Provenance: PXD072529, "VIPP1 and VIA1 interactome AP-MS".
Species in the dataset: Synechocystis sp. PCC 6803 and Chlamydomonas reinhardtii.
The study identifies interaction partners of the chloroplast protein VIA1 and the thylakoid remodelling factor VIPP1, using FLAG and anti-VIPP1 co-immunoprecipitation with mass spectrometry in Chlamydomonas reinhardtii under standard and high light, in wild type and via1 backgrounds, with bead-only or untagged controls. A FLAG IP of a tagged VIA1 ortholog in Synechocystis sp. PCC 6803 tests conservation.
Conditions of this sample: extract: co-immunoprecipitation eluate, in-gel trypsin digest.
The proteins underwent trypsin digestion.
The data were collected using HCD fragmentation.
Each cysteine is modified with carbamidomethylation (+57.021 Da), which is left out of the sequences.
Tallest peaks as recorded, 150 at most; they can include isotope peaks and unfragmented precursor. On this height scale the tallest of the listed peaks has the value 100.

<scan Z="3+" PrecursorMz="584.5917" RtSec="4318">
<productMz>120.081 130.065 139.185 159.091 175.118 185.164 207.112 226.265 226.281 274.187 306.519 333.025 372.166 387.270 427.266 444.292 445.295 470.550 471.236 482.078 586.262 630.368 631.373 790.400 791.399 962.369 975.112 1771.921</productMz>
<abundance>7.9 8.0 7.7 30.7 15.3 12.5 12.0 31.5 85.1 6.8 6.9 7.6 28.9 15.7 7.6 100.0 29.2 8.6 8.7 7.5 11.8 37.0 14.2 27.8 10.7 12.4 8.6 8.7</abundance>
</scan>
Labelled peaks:
175.118,y1 +R
274.187,y2 +V
387.270,y3 +I
444.292,y4 +G
630.368,y5 +W
790.400,y6 +C
372.166,b3 +SFH
471.236,b4 +V
586.262,b5 +D
962.369,b8 +M(ox)DN
427.266,y4-NH3
207.112,a2
120.081,immonium F
159.091,immonium W
445.295,y4 13C
631.373,y5 13C
791.399,y6 13C
Rank 1: SFHVDM(ox)DNCWGIVR
Assignment confidence: 99%
Alternatives: none in contention
Formula: C75H110N22O23S2 | Precursor mass error: -1.3 ppm | Matched intensity: 66% | Backbone bonds with an ion: 9 of 13 | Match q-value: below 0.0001 | From protein: Eukaryotic translation initiation factor 3 subunit 7 (CHLRE_05g242300v5, A0A2K3DSI2) | Residues: 469-482 | Organism: Chlamydomonas reinhardtii | Observed mass: 1750.753 Da | Stretches of unproven order: S1-H3, M6-N8